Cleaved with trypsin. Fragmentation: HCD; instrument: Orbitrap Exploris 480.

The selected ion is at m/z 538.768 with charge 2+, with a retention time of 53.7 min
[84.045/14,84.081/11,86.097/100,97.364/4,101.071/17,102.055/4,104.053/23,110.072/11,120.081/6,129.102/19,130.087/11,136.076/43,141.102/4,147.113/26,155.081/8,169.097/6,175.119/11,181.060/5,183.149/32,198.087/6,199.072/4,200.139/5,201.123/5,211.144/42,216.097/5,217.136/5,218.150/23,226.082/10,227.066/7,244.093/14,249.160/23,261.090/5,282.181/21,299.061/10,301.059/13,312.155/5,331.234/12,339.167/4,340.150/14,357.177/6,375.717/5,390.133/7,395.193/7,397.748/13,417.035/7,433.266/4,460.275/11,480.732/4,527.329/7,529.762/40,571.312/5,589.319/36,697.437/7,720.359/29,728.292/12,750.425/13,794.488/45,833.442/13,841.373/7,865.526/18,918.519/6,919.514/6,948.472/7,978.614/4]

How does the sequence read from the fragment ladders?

The neutral mass of the precursor (m/z 538.768, 2+) is 1075.521 Da.

The y series goes from the C-terminus, and its starting value is water plus a proton (19.018):
y1 147.113: +128.095 = K
y2 218.150: +71.037 = A
y3 331.234: +113.084 = L/I
y4 460.275: +129.041 = E
y5 589.319: +129.044 = E
y6 720.359: +131.040 = M
y7 833.442: +113.083 = L/I
y8 948.472: +115.030 = D
The whole peptide (MH+) lies 128.06 above the last y ion, matching Q

b series from the N-terminal end, starting value H+ (1.007):
b2 244.093: +243.086 = a gap, perhaps D + Q, or E + N, or G + W
b3 357.177: +113.084 = L/I

Peptide match QDLMEELAK; calc. mass 1075.522 Da. Note that the steps do not separate L from I.

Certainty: almost certain, 99%
Ion assignments: {"immonium E-H2O": 84.05, "immonium K-NH3": 84.08, "immonium L/I": 86.10, "a1": 101.07, "immonium E": 102.06, "immonium M": 104.05, "y1-H2O": 129.10, "y1-NH3": 130.09, "y1": 147.11, "y2-H2O": 200.14, "y2-NH3": 201.12, "a2": 216.10, "y2": 218.15, "b2-H2O": 226.08, "b2-NH3": 227.07, "b2": 244.09, "int(ME)": 261.09, "y3": 331.23, "b3-H2O": 339.17, "b3-NH3": 340.15, "b3": 357.18, "int(MEE)": 390.13, "y4": 460.28, "prec-H2O²⁺": 529.76, "y5-H2O": 571.31, "y5": 589.32, "y6": 720.36, "b6-H2O": 728.29, "y7": 833.44, "b7-H2O": 841.37, "y8": 948.47}